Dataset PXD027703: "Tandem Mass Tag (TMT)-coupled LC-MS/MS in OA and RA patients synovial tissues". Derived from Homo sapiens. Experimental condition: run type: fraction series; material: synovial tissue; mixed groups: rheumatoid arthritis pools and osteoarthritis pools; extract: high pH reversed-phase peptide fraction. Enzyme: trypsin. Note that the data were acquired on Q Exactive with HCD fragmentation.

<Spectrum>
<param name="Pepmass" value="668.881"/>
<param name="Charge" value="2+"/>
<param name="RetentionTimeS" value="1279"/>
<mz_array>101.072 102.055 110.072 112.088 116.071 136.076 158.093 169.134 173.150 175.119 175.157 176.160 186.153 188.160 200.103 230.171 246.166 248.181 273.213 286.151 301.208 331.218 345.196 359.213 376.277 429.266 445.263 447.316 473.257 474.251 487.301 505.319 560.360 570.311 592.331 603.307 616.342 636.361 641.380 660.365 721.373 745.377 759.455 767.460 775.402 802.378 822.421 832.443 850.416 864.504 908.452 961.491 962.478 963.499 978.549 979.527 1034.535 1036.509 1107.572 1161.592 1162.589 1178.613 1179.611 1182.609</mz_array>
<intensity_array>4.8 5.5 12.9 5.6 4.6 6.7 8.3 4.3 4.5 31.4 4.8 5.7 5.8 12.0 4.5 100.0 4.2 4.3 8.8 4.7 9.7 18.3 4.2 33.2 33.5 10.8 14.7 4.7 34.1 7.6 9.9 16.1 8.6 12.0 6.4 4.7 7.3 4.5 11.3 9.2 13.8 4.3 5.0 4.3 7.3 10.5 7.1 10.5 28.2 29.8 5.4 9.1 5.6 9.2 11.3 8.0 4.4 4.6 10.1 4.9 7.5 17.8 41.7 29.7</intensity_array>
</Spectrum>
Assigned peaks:
376.277,y1 +K(+229.16)
505.319,y2 +E
864.504,y5 +PVY
978.549,y6 +N
359.213,b1 +(+229.16)-E
473.257,b2 +N
570.311,b3 +P
832.443,b5 +VY
961.491,b6 +E
331.218,a1
445.263,a2
660.365,prec-NH3(2+)
102.055,immonium E
136.076,immonium Y
230.171,intact tag
Ranking:
#1 (+229.16)-ENPVYEK(+229.16) [very likely, 95%]
Modifications: a TMT 6/10/11-plex tag on the N-terminus and a TMT 6/10/11-plex tag on K7 | Elemental formula: C55[13C]8H99N11[15N]2O18 | Theoretical neutral mass: 1335.7440 Da | Share of listed intensity explained: 43% | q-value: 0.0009 | From protein: Large ribosomal subunit protein uL18 (RPL5, P46777) | Organism: Homo sapiens | Stretches of unproven order: V4-Y5